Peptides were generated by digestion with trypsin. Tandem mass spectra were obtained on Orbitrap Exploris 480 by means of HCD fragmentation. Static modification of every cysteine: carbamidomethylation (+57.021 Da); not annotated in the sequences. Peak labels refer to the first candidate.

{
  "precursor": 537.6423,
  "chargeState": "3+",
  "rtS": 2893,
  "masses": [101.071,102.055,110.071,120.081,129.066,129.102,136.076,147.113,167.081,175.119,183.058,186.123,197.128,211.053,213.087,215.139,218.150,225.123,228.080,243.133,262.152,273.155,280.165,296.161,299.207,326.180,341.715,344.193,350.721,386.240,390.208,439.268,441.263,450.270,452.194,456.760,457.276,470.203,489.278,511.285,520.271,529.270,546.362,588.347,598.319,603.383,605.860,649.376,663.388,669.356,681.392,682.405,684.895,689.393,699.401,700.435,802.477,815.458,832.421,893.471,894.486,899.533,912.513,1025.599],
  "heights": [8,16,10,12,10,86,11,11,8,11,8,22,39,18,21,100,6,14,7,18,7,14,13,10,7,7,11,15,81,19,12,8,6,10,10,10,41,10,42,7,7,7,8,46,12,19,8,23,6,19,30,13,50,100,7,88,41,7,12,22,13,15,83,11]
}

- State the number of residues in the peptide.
  Residues: 16.

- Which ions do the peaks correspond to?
  147.113	y1 +K
218.150	y2 +A
546.362	y5 +SLK
603.383	y6 +G
700.435	y7 +P
350.721	y7^2+
815.458	y8 +D
912.513	y9 +P
456.760	y9^2+
1025.599	y10 +I
605.860	y12^2+ +GK
649.376	y13^2+ +S
684.895	y14^2+ +A
243.133	b2 +EI
699.401	b7
129.102	y1-H2O
341.715	y7-H2O^2+
225.123	b2-H2O
296.161	b3-H2O
681.392	b7-H2O
893.471	b9-H2O
102.055	a1
215.139	a2
186.123	GK internal
213.087	PD internal
273.155	SGK internal
299.207	GKI internal
344.193	ASGK internal
386.240	SGKI internal

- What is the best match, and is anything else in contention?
  EIASGKIPDPGSLKAK
Posterior probability: 99%

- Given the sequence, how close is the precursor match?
  Calc. m/z 537.6419, error +0.7 ppm.

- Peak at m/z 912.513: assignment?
  Assignment for m/z 912.513: y9, i.e. the last 9 residues (PDPGSLKAK), charge 1+.

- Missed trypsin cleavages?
  Yes: after K6 and K14 (2 in all).

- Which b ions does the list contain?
  b2 and b7.